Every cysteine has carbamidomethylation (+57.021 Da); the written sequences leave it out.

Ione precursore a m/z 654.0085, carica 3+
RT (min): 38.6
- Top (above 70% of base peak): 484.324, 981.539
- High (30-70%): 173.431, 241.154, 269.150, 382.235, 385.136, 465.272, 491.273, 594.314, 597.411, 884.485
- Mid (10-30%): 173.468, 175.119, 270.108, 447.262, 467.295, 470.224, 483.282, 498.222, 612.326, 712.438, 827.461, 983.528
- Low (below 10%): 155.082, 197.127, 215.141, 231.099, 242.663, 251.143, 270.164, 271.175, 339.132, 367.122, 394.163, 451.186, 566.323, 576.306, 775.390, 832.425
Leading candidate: (+26)-ELLTEYGFPGDDIPVIR (very likely, 90%)
Mods: an acetaldehyde adduct on the N-terminus | Monoisotopic mass: 1958.9989 Da | Explained intensity: 84% | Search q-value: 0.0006 | Organism: Fusobacterium nucleatum | Neutral mass: 1959.004 Da | Stretches of unproven order: E1-L2, G7-F8, P14-I16
Annotated peaks: 155.082 [internal PG]; 175.119 [y1]; 197.127 [internal PV]; 215.141 [internal LT]; 231.099 [internal TE]; 241.154 [a2]; 242.663 [y4^2]; 251.143 [b2-H2O]; 269.150 [b2]; 270.108 [internal PGD]; 271.175 [y2-NH3]; 382.235 [b3]; 385.136 [internal PGDD]; 394.163 [internal TEY]; 451.186 [internal TEYG]; 465.272 [b4-H2O]; 467.295 [y4-NH3]; 483.282 [b4]; 484.324 [y4]; 491.273 [y9^2]; 498.222 [internal PGDDI]; 594.314 [b5-H2O]; 597.411 [y5]; 612.326 [b5]; 712.438 [y6]; 775.390 [b6]; 827.461 [y7]; 884.485 [y8]; 981.539 [y9]

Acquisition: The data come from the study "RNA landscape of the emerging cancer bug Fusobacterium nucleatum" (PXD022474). The sample was obtained from Fusobacterium nucleatum subsp. nucleatum ATCC 23726. Proteins alkylated, acetone precipitated and trypsin digested; peptides desalted and analysed by nano LC-MS/MS on an Orbitrap Fusion with PicoView ion source. Recorded for this sample: strain: ATCC 23726. Digested with trypsin. Acquired on Orbitrap Fusion with HCD.